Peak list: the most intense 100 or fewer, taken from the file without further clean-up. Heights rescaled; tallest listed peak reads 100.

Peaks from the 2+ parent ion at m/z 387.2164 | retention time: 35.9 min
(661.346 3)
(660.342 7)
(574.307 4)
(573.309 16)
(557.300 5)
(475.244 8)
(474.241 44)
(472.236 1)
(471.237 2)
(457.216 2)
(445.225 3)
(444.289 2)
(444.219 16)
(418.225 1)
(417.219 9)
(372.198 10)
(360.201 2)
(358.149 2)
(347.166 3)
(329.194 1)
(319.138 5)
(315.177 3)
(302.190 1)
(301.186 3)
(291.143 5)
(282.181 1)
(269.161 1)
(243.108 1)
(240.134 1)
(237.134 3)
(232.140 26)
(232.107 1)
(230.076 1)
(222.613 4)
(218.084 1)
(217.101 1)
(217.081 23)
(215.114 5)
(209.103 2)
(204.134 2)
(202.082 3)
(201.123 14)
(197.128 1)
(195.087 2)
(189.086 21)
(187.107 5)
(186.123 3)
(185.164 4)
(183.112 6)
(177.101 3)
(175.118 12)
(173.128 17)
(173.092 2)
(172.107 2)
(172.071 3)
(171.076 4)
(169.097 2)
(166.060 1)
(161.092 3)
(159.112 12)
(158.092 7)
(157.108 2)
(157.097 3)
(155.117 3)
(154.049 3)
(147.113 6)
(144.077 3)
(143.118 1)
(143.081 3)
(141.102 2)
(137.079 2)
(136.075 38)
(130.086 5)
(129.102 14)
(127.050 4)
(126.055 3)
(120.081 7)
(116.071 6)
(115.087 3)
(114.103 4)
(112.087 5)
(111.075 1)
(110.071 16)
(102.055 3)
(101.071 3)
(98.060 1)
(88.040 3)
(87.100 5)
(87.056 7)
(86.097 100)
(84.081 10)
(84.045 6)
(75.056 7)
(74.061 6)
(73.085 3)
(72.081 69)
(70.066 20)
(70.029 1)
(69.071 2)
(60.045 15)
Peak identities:
y1 +R 175.118
y2 +G 232.140
y4 +GA 360.201
y5 +G 417.219
y6 +G 474.241
y7 +V 573.309
y8 +S 660.342
b2 +LS 201.123
y1-H2O 157.108
y1-NH3 158.092
y2-NH3 215.114
y6-NH3 457.216
b2-H2O 183.112
b3-H2O 282.181
a2 173.128
internal-VG-CO 129.102
internal-VG 157.097
internal-SV-CO 159.112
internal-SV-H2O 169.097
internal-GGG 172.071
internal-SV 187.107
internal-GGGA 243.108
immonium S 60.045
immonium V 72.081
immonium L/I 86.097
immonium R-NH3 112.087
immonium V iso1 73.085
immonium L/I iso1 87.100
y5 iso1 418.225
y6 iso1 475.244
y7 iso1 574.307
y8 iso1 661.346
Call: LSVGGGAGR (almost certain, 99%)
Molecular formula: C31H56N12O11; Calculated mass: 772.4192 Da; Precursor error: -1.2 ppm; Share of listed intensity explained: 56%; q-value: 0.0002; Species: Danio rerio; Measured neutral mass: 772.418 Da; Stretches of unproven order: G6-A7

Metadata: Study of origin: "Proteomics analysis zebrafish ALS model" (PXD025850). The sample derives from Danio rerio. Recorded for this sample: material: whole larvae; time: 6 days post fertilization. Peptides were produced with trypsin as the protease. Mass spectrometer used: Q Exactive.